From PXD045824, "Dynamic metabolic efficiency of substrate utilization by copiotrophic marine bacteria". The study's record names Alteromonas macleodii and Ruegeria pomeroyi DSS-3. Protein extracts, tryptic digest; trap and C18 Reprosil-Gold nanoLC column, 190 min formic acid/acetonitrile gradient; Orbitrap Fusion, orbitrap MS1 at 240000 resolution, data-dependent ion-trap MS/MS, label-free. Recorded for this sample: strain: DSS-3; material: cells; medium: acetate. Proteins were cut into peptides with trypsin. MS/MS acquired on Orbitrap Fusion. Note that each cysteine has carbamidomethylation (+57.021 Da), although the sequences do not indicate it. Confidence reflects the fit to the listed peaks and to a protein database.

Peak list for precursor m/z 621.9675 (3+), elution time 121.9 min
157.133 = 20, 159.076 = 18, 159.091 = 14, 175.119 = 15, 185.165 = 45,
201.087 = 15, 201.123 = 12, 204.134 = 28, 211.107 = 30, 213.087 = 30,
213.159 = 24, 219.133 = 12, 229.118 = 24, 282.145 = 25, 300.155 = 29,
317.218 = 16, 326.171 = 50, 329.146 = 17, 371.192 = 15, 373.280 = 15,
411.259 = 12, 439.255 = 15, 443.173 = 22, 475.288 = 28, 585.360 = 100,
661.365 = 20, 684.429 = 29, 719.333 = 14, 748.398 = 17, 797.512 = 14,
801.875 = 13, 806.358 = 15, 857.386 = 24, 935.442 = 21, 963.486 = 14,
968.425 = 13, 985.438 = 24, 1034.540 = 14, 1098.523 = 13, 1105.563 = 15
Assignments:
y(2) +GK	204.13
y(3) +L	317.22
y(5) +SA	475.29
y(6) +W	661.37
y(7) +S	748.40
y(9) +NT	963.49
y(11) +AA	1105.56
b(2) +(+42.01)-VS	229.12
b(3) +A	300.16
b(4) +A	371.19
b(2)-H2O	211.11
b(3)-H2O	282.15
a(2)	201.12
internal AEQ	329.15
imm(W)	159.09
Leading candidate: (+42.01)-VSAAEQMAANTSWSALGK
Est. probability: 0.99
Calculated monoisotopic mass: 1862.8833 Da | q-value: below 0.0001 | Protein match: Protein translocase subunit SecY (secY, Q5LW37) | Location: 2-19 | Measured neutral mass: 1862.881 Da | Order not fixed by the main ion series: V1-S2, E5-M7, N10-T11, S14-A15, G17-K18
Probable second peptide in the scan: LVGYDENYNLVPDLLK, 3+, precursor 622.33. Ions: b(2) 213.16, y(3) 373.28, y(5) 585.36, y(6) 684.43, y(7) 797.51